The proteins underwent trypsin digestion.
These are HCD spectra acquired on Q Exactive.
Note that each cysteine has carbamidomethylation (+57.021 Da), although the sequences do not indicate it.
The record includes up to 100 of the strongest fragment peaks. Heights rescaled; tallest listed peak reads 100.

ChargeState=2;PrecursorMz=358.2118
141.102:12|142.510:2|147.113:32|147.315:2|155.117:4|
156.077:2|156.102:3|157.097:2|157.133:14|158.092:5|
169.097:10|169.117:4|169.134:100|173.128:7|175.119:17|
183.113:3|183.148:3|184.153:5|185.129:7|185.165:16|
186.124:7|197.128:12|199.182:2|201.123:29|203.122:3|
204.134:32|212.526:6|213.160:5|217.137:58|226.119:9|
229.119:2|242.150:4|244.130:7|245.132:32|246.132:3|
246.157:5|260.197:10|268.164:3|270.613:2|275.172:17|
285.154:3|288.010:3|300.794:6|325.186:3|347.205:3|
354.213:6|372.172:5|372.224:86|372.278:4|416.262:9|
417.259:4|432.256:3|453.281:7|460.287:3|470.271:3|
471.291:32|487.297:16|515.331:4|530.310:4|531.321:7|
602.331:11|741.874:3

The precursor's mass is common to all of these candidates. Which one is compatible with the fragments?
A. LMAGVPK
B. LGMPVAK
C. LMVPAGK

Answer: C

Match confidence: near certain
Matched peaks: 147.113 [y1]; 204.134 [y2]; 275.172 [y3]; 372.224 [y4]; 471.291 [y5]; 602.331 [y6]; 245.132 [b2]; 186.124 [y2-H2O]; 354.213 [y4-H2O]; 217.137 [a2]; 141.102 [PA-CO internal]; 169.097 [PA internal]; 169.134 [VP-CO internal]; 197.128 [VP internal]; 226.119 [PAG internal]; 268.164 [VPA internal]; 325.186 [VPAG internal]